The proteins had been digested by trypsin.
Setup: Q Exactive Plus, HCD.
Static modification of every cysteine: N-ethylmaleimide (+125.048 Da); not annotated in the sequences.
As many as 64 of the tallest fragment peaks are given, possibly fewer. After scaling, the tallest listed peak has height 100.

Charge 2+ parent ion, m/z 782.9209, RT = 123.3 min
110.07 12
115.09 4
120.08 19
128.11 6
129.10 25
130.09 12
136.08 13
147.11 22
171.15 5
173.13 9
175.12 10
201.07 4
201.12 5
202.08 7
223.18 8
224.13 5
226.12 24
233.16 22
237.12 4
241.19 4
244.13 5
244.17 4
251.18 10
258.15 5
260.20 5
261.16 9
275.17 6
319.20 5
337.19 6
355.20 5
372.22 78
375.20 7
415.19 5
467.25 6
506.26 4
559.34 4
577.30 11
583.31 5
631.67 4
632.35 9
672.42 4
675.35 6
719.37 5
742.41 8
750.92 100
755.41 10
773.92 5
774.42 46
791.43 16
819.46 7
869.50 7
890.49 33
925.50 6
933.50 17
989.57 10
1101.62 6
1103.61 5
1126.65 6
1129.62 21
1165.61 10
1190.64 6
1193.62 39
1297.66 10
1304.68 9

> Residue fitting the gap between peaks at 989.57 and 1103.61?
The distance between the peaks is 114.04, which fits the residue mass of asparagine (N), 114.04.

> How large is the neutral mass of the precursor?
In daltons, 1563.827, from (m/z − 1.00728) × 2.

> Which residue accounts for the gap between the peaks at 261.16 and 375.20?
That is a gap of 114.04, so it matches asparagine (N) (residue mass 114.04).

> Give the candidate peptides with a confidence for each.
FINSNVVTIANSASK - 99%

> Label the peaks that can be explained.
147.11 y1, 506.26 y5, 577.30 y6, 791.43 y8, 890.49 y9, 989.57 y10, 1103.61 y11, 1190.64 y12, 1304.68 y13, 261.16 b2, 375.20 b3, 675.35 b6, 774.42 b7, 129.10 y1-H2O, 130.09 y1-NH3, 233.16 a2, 773.92 precursor-H2O^2+, 415.19 NSNV internal, 120.08 imm(F)
Further peaks fit a co-eluting peptide: RALFALM(+15.99)NPYPQK [z=2] - 275.17 y2, 372.22 y3, 559.34 b5, 632.35 y5, 672.42 b6, 819.46 b7, 933.50 b8, 1193.62 b10